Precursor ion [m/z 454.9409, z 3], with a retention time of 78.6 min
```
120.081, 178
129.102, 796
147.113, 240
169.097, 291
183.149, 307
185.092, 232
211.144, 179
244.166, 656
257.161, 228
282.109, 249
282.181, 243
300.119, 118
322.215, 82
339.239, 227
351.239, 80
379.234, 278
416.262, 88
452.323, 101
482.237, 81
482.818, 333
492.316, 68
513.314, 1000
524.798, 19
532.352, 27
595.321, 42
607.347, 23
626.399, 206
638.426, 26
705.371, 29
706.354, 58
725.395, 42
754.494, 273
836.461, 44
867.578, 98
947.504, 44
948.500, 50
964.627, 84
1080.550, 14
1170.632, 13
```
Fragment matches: y3 at 416.262, y4 at 513.314, y4++ at 257.161, y5 at 626.399, y6 at 754.494, y7 at 867.578, y8 at 964.627, y8++ at 482.818, y9++ at 532.352, b3 at 300.119, b3-H2O at 282.109, a2 at 185.092, int PL-CO at 183.149, int PL at 211.144, int PLK at 339.239, int PLKI at 452.323
Peptide call: DPSVPLKIPLQR (prob. 0.99)
Elemental formula: C62H107N17O17; Matched intensity: 52%; Cleavages seen: 7 of 11; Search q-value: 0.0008; Protein: Mitochondrial genome maintenance exonuclease 1 (MGME1, Q9BQP7); Taxon: Homo sapiens; Peptide ends: one end was not made by the enzyme; Residues whose order the peaks leave open: D1-S3, L10-R12

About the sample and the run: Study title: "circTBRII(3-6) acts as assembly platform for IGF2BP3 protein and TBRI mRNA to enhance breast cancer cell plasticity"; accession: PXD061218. The material is from Homo sapiens. Experimental condition: strain: MDA-MB-231; material: cell lysate; extract: RNA pull-down with biotinylated antisense probe, on-bead tryptic digest. Protease: trypsin. Peptides were fragmented with HCD and the spectra were recorded on Orbitrap Exploris 480.